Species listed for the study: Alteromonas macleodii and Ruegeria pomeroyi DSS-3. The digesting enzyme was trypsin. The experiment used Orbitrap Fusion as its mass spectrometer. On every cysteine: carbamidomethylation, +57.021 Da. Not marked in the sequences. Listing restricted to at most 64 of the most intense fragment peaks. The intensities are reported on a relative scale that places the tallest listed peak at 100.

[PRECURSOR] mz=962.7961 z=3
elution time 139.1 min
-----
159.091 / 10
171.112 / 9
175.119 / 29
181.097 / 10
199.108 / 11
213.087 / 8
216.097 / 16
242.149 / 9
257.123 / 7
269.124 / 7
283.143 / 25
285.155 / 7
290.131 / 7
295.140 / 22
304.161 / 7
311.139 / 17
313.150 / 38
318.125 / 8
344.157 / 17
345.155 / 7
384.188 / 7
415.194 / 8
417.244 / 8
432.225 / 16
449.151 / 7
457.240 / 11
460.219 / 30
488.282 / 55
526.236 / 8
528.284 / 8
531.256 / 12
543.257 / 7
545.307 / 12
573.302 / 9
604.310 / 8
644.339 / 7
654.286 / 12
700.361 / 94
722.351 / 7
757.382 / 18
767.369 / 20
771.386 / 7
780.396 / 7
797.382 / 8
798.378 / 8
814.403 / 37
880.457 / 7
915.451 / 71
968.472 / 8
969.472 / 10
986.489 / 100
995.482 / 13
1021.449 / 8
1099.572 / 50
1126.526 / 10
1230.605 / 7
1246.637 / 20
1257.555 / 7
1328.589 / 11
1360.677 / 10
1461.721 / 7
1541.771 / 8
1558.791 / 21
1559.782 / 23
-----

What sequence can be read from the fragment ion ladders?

The precursor at m/z 962.7961 with charge 3+ has a neutral mass of 2885.366 Da.

y ions: C-terminus first, starting mass water plus a proton (19.018):
y1 175.119: +156.101 = R
y2 304.161: +129.042 = E
y3 417.244: +113.083 = L/I
y4 488.282: +71.038 = A
y6 700.361: +212.079 = perhaps D + P (order unknown)
y7 814.403: +114.042 = N
y8 915.451: +101.048 = T
y9 986.489: +71.038 = A
y10 1099.572: +113.083 = L/I
y11 1246.637: +147.065 = F
y12 1360.677: +114.040 = N
y13 1461.721: +101.044 = T
y14 1558.791: +97.070 = P
Subtracting the last y ion from MH+: 1327.58 = a gap that this step does not resolve

The b series goes from the N-terminus, and its starting value is a proton (1.007):
b2 311.139: +310.132 = perhaps F + Y (order unknown)
b 654.286: +343.147 = a gap that this step does not resolve
b 767.369: +113.083 = L/I
b 880.457: +113.088 = L/I
b 995.482: +115.025 = D
b 1126.526: +131.044 = M
b 1257.555: +131.029 = M
b 1328.589: +71.034 = A

Together the steps give <gap 310.132><gap 343.147>LLDMMAPTNFLATN<gap 212.079>ALER, with each open stretch written as its mass. Read L as L or I.

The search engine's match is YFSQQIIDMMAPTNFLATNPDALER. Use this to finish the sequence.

YF accounts for the 310.132 gap (calc. 310.132).
SQQ accounts for the 343.147 gap (calc. 343.149).
PD accounts for the 212.079 gap (calc. 212.080).
Whole peptide: calculated 2885.373 Da, measured 2885.366.

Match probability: 0.99
Labelled peaks: PT-CO internal (171.112), y(1) (175.119), PT-H2O internal (181.097), PT internal (199.108), PD internal (213.087), SQ internal (216.097), QI internal (242.149), QQ internal (257.123), a(2) (283.143), PTN-H2O internal (295.140), y(2) (304.161), b(2) (311.139), PTN internal (313.150), SQQ internal (344.157), APTN internal (384.188), y(3) (417.244), DMMA internal (449.151), SQQI internal (457.240), PTNF internal (460.219), y(4) (488.282), PTNFL internal (573.302), PTNFLA internal (644.339), b(5) (654.286), y(6) (700.361), b(6) (767.369), y(14)-NH3^2 (771.386), y(7)-NH3 (797.382), y(7)-NH3+i (798.378), y(7) (814.403), b(7) (880.457), y(8) (915.451), y(9)-H2O (968.472), y(9) (986.489), b(8) (995.482), y(10) (1099.572), b(9) (1126.526), y(11) (1246.637), b(10) (1257.555), b(11) (1328.589), y(12) (1360.677), y(13) (1461.721), y(14) (1558.791), y(14)+i (1559.782)